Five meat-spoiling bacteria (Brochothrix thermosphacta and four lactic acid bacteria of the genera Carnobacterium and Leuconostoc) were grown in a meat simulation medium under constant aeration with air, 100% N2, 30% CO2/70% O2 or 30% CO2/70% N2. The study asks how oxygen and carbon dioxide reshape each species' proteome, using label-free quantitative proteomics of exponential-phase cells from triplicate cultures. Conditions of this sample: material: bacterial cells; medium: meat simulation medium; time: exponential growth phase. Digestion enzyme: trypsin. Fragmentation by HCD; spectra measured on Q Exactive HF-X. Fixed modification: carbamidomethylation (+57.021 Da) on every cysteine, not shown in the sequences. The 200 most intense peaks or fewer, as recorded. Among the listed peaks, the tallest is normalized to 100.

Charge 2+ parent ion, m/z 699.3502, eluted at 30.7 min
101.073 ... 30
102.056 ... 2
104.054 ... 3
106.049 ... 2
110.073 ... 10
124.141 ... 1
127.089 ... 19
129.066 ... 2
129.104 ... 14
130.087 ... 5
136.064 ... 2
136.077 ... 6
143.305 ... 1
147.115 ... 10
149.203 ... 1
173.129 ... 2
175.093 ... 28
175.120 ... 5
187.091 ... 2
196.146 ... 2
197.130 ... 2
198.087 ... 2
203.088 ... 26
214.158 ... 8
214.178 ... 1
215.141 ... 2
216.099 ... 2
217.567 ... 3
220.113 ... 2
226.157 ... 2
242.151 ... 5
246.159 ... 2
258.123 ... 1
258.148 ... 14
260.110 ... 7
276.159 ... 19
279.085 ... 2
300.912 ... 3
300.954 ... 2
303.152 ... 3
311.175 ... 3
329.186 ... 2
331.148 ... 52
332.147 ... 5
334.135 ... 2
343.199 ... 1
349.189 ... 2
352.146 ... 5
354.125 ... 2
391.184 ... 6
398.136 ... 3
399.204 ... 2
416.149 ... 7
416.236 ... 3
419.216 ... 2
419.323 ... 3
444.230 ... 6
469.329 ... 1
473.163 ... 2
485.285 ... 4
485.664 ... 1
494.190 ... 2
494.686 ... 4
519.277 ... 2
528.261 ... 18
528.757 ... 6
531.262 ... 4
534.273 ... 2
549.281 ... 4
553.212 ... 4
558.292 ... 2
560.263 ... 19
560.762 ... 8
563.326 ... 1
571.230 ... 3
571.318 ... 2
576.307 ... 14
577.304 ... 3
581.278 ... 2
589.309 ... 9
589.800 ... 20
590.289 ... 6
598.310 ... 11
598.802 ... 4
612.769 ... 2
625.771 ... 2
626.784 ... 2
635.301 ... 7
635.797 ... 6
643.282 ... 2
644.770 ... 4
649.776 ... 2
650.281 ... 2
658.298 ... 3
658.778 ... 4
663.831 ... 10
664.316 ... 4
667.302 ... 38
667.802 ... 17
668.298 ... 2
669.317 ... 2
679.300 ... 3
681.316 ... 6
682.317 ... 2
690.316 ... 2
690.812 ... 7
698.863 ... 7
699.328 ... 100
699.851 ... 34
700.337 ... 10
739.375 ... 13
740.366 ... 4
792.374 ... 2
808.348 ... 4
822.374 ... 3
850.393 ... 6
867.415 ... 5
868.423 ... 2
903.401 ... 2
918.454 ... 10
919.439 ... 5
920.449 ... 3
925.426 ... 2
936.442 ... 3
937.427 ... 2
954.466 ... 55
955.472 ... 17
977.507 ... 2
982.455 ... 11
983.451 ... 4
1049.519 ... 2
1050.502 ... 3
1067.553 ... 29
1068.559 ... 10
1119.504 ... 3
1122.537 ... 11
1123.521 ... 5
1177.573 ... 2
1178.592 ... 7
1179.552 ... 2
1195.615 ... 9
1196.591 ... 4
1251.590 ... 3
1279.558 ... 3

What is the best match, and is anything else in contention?
AMQISQYGKDEK
Reliability: 99%

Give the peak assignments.
imm(Q) = 101.073, imm(E) = 102.056, imm(M) = 104.054, y1-H2O = 129.104, y1-NH3 = 130.087, imm(Y) = 136.077, y1 = 147.115, a2 = 175.093, b2 = 203.088, QI-CO internal = 214.158, SQ internal = 216.099, QI internal = 242.151, y2-H2O = 258.148, MQ internal = 260.110, y2 = 276.159, a3 = 303.152, QIS-H2O internal = 311.175, QIS internal = 329.186, b3 = 331.148, y3 = 391.184, a4 = 416.236, b4 = 444.230, y4 = 519.277, b5 = 531.262, y9 2+ = 534.273, y5-H2O = 558.292, y5 = 576.307, y10-H2O 2+ = 589.309, y10-NH3 2+ = 589.800, y10 2+ = 598.310, y11 2+ = 663.831, y6 = 739.375, y8-H2O = 936.442, y8-NH3 = 937.427, y8 = 954.466, y8 13C = 955.472, y9 = 1067.553, y9 13C = 1068.559, b10 = 1122.537, y10-NH3 = 1178.592, y10 = 1195.615, b11 = 1251.590

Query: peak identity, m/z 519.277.
That's y4 at m/z 519.277, in other words the last 4 residues (KDEK), charge 1+.